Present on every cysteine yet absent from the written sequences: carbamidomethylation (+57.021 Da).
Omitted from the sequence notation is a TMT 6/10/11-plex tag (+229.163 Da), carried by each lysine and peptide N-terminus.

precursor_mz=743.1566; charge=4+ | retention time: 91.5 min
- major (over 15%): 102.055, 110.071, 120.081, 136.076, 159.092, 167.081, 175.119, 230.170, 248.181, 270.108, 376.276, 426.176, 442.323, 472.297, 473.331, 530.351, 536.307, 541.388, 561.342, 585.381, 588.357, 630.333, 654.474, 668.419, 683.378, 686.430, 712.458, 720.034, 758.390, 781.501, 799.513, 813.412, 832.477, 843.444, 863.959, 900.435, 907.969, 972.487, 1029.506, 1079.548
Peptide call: EILTLLNEEAVKEESSVHWER
Confidence in the match: 99%
Alternative assignments: n/a
Modifications: only the fixed ones
Molecular formula: C126[13C]8H215N31[15N]2O42
Precursor error: +2.1 ppm
Cleavages seen: 11 of 20
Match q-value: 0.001
Protein: Alpha-2-macroglobulin (A2M, A0A8C0PDB0)
Neutral mass: 2968.597 Da
Order not shown by the fragments: E1-I2, A10-V11, K12-E14, S15-E20
Interpreted peaks: 175.12 (y1) | 900.44 (y7) | 758.39 (y10++) | 843.44 (y12++) | 907.97 (y13++) | 972.49 (y14++) | 1029.51 (y15++) | 472.30 (b2) | 585.38 (b3) | 686.43 (b4) | 799.51 (b5) | 668.42 (b4-H2O) | 781.50 (b5-H2O) | 102.06 (imm E) | 110.07 (imm H) | 159.09 (imm W) | 230.17 (whole tag)

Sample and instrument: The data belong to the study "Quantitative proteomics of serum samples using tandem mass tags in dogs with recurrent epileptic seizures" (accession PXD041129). Sample organism: Canis lupus. Experimental condition: material: serum. The digestion used trypsin. For these measurements the instrument was Q Exactive.